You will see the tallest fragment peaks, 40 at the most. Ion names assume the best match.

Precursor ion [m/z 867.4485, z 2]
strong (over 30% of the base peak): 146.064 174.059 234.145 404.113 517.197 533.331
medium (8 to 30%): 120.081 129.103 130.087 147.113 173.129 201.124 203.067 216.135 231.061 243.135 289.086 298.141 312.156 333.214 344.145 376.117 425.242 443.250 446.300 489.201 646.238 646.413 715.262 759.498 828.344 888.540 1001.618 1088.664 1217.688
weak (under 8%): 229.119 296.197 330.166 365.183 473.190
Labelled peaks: 147.113 is y1, 234.145 is y2, 333.214 is y3, 446.300 is y4, 533.331 is y5, 646.413 is y6, 759.498 is y7, 888.540 is y8, 1001.618 is y9, 1088.664 is y10, 174.059 is b1, 289.086 is b2, 404.113 is b3, 517.197 is b4, 646.238 is b5, 129.103 is y1-H2O, 130.087 is y1-NH3, 216.135 is y2-H2O, 715.262 is b6-H2O, 828.344 is b7-H2O, 146.064 is a1, 376.117 is a3, 489.201 is a4, 173.129 is internal SL-CO, 201.124 is internal SL, 203.067 is internal DD-CO, 229.119 is internal DL, 231.061 is internal DD, 243.135 is internal LE, 312.156 is internal LES-H2O, 330.166 is internal LES, 344.145 is internal DDL, 443.250 is internal LESL, 473.190 is internal DDLE
Assignment: [Acetyl]-MDDLESLELLSLVSK (99%)
Mods: acetylation on the N-terminus
Calculated monoisotopic mass: 1732.8805 Da
Precursor mass error: +1.1 ppm
Share of listed intensity explained: 93%
Backbone bonds with an ion: 14 of 14
Protein: RNA helicase (SMACR_01032, A0A8S8ZTP3)
Protein's organism: Sordaria macrospora
Precursor neutral mass: 1732.882 Da

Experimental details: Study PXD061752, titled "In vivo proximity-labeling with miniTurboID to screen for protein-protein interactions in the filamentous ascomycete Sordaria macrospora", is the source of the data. Organism: Sordaria macrospora. Mycelium grown 3 days in BMM, biotin pulse; lysis, Strep-Tactin affinity capture of biotinylated proteins, SDS-PAGE, in-gel trypsin digestion, C18 StageTips; nanoLC C18 on Q Exactive HF, data-dependent top10 HCD; MaxQuant LFQ. Sample details: material: mycelium, biotin affinity-enriched proteins; medium: Biomalt maize medium. Protease for the digest: trypsin. Acquisition instrument: Q Exactive HF. These are deconvoluted peaks, so an ion of higher charge, the precursor included, can appear at its 1+ m/z.